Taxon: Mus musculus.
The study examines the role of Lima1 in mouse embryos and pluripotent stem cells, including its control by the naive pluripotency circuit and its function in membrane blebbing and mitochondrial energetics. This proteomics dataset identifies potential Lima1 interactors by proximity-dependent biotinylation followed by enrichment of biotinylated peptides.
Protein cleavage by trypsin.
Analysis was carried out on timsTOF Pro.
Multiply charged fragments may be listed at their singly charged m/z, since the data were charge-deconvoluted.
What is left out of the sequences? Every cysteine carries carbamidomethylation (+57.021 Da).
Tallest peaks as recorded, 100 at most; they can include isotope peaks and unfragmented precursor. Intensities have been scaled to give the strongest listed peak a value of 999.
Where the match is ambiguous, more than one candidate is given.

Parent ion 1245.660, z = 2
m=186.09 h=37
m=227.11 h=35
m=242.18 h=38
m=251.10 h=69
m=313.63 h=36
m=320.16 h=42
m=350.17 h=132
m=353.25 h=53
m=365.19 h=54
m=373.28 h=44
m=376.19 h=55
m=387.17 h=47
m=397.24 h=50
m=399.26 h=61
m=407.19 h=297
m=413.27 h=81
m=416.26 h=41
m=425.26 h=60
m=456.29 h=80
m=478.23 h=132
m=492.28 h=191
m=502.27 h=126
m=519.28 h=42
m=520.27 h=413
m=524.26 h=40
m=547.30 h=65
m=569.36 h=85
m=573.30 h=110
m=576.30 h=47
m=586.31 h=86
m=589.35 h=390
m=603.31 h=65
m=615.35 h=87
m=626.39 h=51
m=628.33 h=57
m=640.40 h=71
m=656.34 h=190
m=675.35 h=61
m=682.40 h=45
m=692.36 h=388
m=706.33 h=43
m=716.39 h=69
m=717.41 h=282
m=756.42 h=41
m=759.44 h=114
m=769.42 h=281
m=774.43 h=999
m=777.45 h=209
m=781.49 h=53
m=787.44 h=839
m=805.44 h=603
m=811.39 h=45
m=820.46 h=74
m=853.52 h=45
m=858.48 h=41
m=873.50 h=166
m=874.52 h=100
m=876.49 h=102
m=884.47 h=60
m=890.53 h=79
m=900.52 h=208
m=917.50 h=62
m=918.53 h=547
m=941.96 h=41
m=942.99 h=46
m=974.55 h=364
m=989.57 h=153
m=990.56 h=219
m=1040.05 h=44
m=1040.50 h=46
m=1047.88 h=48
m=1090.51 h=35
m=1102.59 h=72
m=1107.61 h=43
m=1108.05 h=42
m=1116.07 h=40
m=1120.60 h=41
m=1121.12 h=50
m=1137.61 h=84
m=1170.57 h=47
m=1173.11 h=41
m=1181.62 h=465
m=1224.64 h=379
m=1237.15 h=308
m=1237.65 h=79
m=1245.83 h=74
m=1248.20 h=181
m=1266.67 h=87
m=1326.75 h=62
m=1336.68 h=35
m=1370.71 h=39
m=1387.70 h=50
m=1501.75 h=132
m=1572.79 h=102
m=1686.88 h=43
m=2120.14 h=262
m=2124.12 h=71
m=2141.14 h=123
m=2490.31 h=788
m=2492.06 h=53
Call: SYVGIATLIANYSYTVGQSELIK
Match confidence: 99%
Other possibilities: none
Elemental formula: C114H180N26O36; Calculated monoisotopic mass: 2489.3054 Da; Intensity explained: 65%; Bonds covered: 17 of 22; Protein: E3 ubiquitin-protein ligase HUWE1 (Huwe1, Q7TMY8); Location: 2081-2103; Protein's organism: Mus musculus; Order not shown by the fragments: S1-Y2, A6-T7, S19-E20, L21-K23
What each peak is: internal AN 186.09, y(2)-H2O 242.18, b(2) 251.10, internal YVG 320.16, b(3) 350.17, y(3) 373.28, internal IATL 399.26, b(4) 407.19, a(5) 492.28, b(5)-H2O 502.27, b(5) 520.27, b(6)-H2O 573.30, y(5) 589.35, b(7) 692.36, y(6) 717.41, y(7)-H2O 756.42, y(7) 774.43, a(8) 777.45, b(8)-H2O 787.44, b(8) 805.44, y(8) 873.50, a(9) 890.53, b(9)-H2O 900.52, b(9) 918.53, y(9) 974.55, b(10) 989.57, y(21)^2 1120.60, y(10) 1137.61, y(11) 1224.64, p-NH3^2 1237.15, p-NH3^2 M+1 1237.65, b(12) 1266.67, b(13)-NH3 1336.68, y(12) 1387.70, y(13) 1501.75, y(14) 1572.79, y(20)-NH3 2124.12, y(20) 2141.14, p 2490.31